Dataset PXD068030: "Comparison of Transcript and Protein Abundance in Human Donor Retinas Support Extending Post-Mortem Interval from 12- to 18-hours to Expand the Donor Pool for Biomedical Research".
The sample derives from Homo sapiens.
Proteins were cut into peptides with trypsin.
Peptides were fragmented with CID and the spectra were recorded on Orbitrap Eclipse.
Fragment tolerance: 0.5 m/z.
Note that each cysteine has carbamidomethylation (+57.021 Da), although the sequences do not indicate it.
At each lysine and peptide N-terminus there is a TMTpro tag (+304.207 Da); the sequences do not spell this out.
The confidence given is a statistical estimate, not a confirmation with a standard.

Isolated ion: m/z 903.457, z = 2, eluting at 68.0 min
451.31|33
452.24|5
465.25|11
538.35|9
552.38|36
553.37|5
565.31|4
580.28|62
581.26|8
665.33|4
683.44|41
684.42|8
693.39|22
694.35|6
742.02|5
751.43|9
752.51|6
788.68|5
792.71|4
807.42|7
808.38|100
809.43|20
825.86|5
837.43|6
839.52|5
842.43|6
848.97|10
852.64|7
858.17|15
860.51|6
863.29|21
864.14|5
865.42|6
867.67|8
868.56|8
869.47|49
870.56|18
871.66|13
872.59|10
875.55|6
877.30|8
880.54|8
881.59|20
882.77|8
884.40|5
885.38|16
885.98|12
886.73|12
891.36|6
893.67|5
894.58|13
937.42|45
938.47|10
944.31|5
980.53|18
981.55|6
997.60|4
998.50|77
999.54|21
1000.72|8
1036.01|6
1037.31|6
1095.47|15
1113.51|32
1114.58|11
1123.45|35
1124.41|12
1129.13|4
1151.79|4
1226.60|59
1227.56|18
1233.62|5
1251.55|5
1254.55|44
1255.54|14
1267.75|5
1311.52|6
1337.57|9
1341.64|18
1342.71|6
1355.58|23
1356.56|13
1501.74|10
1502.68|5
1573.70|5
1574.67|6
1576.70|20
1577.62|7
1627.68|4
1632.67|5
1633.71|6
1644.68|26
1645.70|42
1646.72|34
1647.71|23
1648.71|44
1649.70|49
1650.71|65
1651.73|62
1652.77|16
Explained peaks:
- y1 +K, 451.31
- y2 +T, 552.38
- y3 +M, 683.44
- y4 +W, 869.47
- y5 +E, 998.50
- y6 +D, 1113.51
- y7 +I, 1226.60
- y8 +D, 1341.64
- b1 +C, 465.25
- b2 +D, 580.28
- b3 +I, 693.39
- b4 +D, 808.38
- b5 +E, 937.42
- b6 +W, 1123.45
- b7 +M, 1254.55
- b8 +T, 1355.58
- y5-H2O, 980.53
- b8-H2O, 1337.57
- a6 or y6-H2O, 1095.47
- precursor-H2O^2, 894.58
- y1 isotope, 452.24
- y2 isotope, 553.37
- b2 isotope, 581.26
- y3 isotope, 684.42
- b3 isotope, 694.35
- b4 isotope, 809.43
- y4 isotope, 870.56
- b5 isotope, 938.47
- y5 isotope, 999.54
- y6 isotope, 1114.58
- b6 isotope, 1124.41
- y7 isotope, 1227.56
- b7 isotope, 1255.54
- y8 isotope, 1342.71
- b8 isotope, 1356.56
Best hit: CDIDEWMTK
Confidence: 0.99
Calculated monoisotopic mass: 1804.8985 Da
Backbone bonds with an ion: 8 of 8
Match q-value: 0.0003
Species: Homo sapiens